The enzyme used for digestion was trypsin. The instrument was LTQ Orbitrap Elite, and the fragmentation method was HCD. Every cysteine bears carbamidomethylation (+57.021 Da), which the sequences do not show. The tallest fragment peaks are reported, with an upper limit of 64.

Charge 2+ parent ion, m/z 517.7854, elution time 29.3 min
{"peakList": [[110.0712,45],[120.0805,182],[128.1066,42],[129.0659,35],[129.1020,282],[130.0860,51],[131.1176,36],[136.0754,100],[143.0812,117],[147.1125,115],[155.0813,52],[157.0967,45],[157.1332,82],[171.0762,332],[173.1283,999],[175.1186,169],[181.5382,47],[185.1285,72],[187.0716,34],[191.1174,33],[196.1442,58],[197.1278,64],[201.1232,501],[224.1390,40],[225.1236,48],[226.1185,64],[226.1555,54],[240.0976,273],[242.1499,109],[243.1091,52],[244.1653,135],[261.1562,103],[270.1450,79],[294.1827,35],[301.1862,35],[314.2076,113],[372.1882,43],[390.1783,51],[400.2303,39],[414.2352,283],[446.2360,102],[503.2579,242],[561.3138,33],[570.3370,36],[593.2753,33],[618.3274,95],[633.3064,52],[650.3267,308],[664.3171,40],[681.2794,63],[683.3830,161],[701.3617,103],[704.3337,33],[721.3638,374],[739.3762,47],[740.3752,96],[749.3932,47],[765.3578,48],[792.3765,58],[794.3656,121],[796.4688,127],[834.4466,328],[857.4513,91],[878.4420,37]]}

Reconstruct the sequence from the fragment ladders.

The neutral mass is 1033.556 Da for the 2+ precursor at m/z 517.7854.

Starting from water plus a proton (19.018), the y series reads from the C-terminus:
y1 147.1125: +128.0947 = K
y2 261.1562: +114.0437 = N
y4 446.2360: +185.0798 = a gap that could be A + N, or G + Q
y5 503.2579: +57.0219 = G
y6 650.3267: +147.0688 = F
y7 721.3638: +71.0371 = A
y8 834.4466: +113.0828 = L/I
Interval from the last y ion to the full peptide (MH+): 200.12 = a gap that could be L/I + S, or T + V

Start at 1.007 (a proton) and follow the b series from the N-terminus:
b2 201.1232: +200.1159 = a gap that could be L/I + S, or T + V
b3 314.2076: +113.0844 = L/I

The steps fix [200.1159]LAFG[185.0798]NK, where a mass stands for residues that they leave open. Each L may be isoleucine.

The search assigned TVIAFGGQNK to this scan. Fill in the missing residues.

- TV: calculated 200.116, observed 200.1159
- GQ: calculated 185.080, observed 185.0798
Calculated mass 1033.556 Da; observed 1033.556 Da.

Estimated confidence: 0.99
Interpreted peaks: 173.1283: a2+; 201.1232: b2+; 721.3638: y7+; 834.4466: y8+; 650.3267: y6+; 129.1020: y1-H2O+; 503.2579: y5+; 120.0805: imm(F); 147.1125: y1+; 314.2076: b3+; 261.1562: y2+; 446.2360: y4+; 157.1332: IA-CO internal; 185.1285: IA internal; 243.1091: QN internal; 130.0860: y1-NH3+; 390.1783: FGGQ internal; 372.1882: y3-NH3+; 704.3337: y7-NH3+